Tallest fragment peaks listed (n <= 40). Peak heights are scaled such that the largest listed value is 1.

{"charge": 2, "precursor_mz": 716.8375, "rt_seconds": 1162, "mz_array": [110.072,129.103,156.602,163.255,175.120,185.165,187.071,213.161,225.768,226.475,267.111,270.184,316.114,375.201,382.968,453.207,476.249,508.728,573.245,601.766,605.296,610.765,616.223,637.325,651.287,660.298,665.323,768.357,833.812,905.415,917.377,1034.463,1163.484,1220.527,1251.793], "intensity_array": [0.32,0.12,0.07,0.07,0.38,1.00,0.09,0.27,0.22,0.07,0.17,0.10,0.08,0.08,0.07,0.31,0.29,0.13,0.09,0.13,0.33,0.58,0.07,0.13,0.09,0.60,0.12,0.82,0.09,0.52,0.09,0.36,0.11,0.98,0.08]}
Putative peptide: IVGEEHYETAQ[Deamidated]R
Match confidence: 98%
Modifications: deamidation on Q11 | Elemental formula: C61H93N17O23 | Monoisotopic mass: 1431.6630 Da | Mass error: -1.8 ppm | Bonds covered: 10 of 11 | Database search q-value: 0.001 | Measured neutral mass: 1431.660 Da
Labelled peaks: 110.072: immonium H | 175.120: y1 | 185.165: a2 | 187.071: int. GE | 213.161: b2 | 267.111: int. EH | 270.184: b3 | 316.114: int. GEE | 375.201: y3 | 453.207: y7++ | 476.249: y4 | 508.728: y8-H2O++ | 573.245: y9-H2O++ | 601.766: y10-H2O++ | 605.296: y5 | 610.765: y10++ | 651.287: y11-H2O++ | 660.298: y11++ | 665.323: b6 | 768.357: y6 | 905.415: y7 | 1034.463: y8 | 1220.527: y10

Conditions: The digesting enzyme was trypsin. The experiment used HCD for fragmentation.